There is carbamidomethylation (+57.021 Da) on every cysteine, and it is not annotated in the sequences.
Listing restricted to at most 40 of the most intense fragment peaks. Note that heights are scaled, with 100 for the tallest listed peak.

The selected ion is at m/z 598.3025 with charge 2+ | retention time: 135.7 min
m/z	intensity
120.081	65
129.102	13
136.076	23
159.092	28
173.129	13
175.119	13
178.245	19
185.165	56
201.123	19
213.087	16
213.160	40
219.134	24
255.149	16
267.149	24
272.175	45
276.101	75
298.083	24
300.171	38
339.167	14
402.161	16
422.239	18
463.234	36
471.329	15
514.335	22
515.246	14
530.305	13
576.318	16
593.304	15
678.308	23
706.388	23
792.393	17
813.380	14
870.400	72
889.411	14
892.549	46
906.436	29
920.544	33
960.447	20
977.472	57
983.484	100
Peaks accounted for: 219.134 y2, 300.171 b2, 463.234 b3, 576.318 b4, 792.393 b6, 906.436 b7, 977.472 b8, 201.123 y2-H2O, 515.246 y5-H2O, 889.411 b7-NH3, 960.447 b8-NH3, 272.175 a2, 402.161 int(SENA), 136.076 Imm-Y, 159.092 Imm-W
Suggested sequence: WLYLSENALS [99%]
Modified residues: none; Theoretical neutral mass: 1194.5921 Da; Matched intensity: 34%; Protein: Chondroadherin (CHAD, O15335); Protein positions: 175-184; Neutral mass: 1194.590 Da; Cleavage: one end was not made by the enzyme; Order taken from the database: W1-L2, S5-E6, L9-S10

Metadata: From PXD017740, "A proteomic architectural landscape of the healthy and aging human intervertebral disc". Sample organism: Homo sapiens. The sample: material: intervertebral disc; extract: 4M guanidine hydrochloride extract, tryptic peptides; fraction: high pH reversed-phase fraction 2. Cleavage enzyme: trypsin. Instrument: Orbitrap Fusion Lumos, HCD.